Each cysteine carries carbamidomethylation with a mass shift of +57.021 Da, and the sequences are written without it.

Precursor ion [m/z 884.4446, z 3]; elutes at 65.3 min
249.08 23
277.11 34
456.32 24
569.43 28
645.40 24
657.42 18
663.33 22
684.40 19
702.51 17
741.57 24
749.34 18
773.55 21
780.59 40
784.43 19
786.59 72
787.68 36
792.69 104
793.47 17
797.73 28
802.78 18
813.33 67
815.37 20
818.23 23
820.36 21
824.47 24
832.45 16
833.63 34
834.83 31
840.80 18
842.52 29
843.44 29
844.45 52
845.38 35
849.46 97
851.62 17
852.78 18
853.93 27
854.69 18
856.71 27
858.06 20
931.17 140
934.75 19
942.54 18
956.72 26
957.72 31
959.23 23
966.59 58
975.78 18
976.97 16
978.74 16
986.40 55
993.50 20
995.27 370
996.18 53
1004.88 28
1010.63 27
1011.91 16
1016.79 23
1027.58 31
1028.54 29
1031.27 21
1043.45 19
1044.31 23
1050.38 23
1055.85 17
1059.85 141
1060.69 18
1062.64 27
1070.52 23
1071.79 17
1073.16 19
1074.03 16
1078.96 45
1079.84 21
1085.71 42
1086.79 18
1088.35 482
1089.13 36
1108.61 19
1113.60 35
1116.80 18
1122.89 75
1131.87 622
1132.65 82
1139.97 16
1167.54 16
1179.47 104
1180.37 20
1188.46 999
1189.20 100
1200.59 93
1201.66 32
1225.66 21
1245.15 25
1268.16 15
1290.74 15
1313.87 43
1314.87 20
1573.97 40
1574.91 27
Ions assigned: y4 = 456.32; y5 +I = 569.43; y7 +GD = 741.57; y8 +T = 842.52; y9 +N = 956.72; y10 +E = 1085.71; y11 +D = 1200.59; y12 +I = 1313.87; y14 +FI = 1573.97; y17++ +SSI = 931.17; y18++ +A = 966.59; y19++ +G = 995.27; y20++ +E = 1059.85; y21++ +G = 1088.35; y22++ +S = 1131.87; y23++ +L = 1188.46; y23+++ = 792.69; b12 = 1225.66; y23-H2O++ = 1179.47; b8-H2O = 773.55; y10 13C = 1086.79; y11 13C = 1201.66; y12 13C = 1314.87; y14 13C = 1574.91
Call: YILSGEGASSIFIIDENTGDIHATK
Estimated probability: 99%
Formula: C117H183N29O41 | Intensity explained: 62% | Bond coverage: 17 of 24 | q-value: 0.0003

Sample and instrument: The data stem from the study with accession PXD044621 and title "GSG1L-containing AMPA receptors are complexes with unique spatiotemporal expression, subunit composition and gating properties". The sample under study is from Rattus norvegicus. Experimental condition: material: brain membranes; extract: affinity purified protein complexes, in-gel tryptic digest. Digestion was done with trypsin. The measurements were made on LTQ Orbitrap Elite. MS2 resolution: low (0.5 m/z tolerance).